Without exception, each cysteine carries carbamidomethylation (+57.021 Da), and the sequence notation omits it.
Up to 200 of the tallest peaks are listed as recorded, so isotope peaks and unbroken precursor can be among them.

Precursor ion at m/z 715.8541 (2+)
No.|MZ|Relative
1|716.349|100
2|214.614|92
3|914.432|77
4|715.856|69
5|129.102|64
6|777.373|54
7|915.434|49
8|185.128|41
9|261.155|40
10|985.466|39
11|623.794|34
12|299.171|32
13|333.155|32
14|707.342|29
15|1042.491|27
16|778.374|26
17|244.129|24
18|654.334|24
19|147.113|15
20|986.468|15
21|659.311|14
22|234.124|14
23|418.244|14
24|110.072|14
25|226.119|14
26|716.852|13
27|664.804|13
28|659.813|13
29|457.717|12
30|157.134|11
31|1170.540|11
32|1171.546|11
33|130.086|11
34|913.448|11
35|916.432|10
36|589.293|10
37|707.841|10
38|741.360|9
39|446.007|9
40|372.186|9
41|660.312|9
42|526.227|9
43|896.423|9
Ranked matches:
#1 LANFAHSTAEQNK, 0.99
Modifications: none
Chemical formula: C61H95N19O21
Monoisotopic mass: 1429.6950 Da
Matched intensity: 76%
Backbone bonds with an ion: 12 of 12
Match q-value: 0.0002
Stretches of unproven order: none
Annotation:
mz,ion
147.113,y1 +K
261.155,y2 +N
589.293,y5 +AEQ
777.373,y7 +ST
914.432,y8 +H
457.717,y8 2+
985.466,y9 +A
623.794,y11 2+ +NF
659.311,y12 2+ +A
185.128,b2 +LA
299.171,b3 +N
654.334,b6 +FAH
741.360,b7 +S
913.448,b9 +TA
1042.491,b10 +E
1170.540,b11 +Q
129.102,y1-H2O
130.086,y1-NH3
244.129,y2-NH3
372.186,y3-NH3
896.423,b9-NH3
157.134,a2
707.342,precursor-NH3 2+
715.856,precursor 2+
333.155,internal-ANF
110.072,imm H
659.813,y12 2+ iso1
660.312,y12 2+ iso2
707.841,precursor-NH3 2+ iso1
778.374,y7 iso1
915.434,y8 iso1
916.432,y8 iso2
986.468,y9 iso1
1171.546,b11 iso1

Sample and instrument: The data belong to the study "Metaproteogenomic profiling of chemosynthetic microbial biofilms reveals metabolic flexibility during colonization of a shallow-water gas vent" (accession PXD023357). The sample: organism: microbial mat metagenome (Epsilon- and Gammaproteobacteria); material: filamentous microbial biofilm; setting: shallow-water marine gas vent, about 3 m depth; extract: total protein, Laemmli buffer and urea, in-gel trypsin digest; method: label-free nanoLC-MS/MS, C18, Q Exactive HF, data-dependent acquisition. Protease used: trypsin.